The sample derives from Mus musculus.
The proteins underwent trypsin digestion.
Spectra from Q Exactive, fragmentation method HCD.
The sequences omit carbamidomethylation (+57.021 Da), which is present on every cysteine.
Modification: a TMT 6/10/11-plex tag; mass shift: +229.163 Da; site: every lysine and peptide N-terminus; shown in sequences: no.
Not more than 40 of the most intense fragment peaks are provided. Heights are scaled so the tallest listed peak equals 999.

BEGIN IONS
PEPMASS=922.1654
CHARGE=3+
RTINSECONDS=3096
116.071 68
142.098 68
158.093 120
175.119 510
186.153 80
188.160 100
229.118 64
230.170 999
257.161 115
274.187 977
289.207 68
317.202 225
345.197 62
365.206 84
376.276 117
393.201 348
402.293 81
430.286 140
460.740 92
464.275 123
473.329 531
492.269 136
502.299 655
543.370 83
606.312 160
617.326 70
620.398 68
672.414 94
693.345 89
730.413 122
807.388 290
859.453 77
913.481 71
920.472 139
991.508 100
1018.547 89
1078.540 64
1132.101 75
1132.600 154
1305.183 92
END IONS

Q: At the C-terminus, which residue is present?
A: R, that is, arginine.

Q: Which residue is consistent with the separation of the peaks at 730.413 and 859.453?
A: The step is 129.040; glutamate (E) has residue mass 129.043 and matches it.

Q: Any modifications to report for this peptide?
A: Yes: dioxidation on M1.

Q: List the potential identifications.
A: M[Dioxidation]VNSNLASVEELKEIDVEVR
Reliability: 90%

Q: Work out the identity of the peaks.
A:
* 158.093 = y1-17
* 175.119 = y1
* 229.118 = internal VE
* 230.170 = intact tag
* 257.161 = y2-17
* 274.187 = y2
* 365.206 = a1
* 393.201 = b1
* 464.275 = a2
* 492.269 = b2
* 502.299 = y4
* 606.312 = b3
* 617.326 = y5
* 693.345 = b4
* 730.413 = y6
* 807.388 = b5
* 859.453 = y7
* 920.472 = b6
* 991.508 = b7
* 1078.540 = b8
* 1132.101 = b16^2
* 1132.600 = b16^2 isotope

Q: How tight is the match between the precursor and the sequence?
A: m/z calculated: 922.1649. Resulting error: +0.5 ppm.

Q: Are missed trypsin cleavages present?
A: 1 skipped, after K13.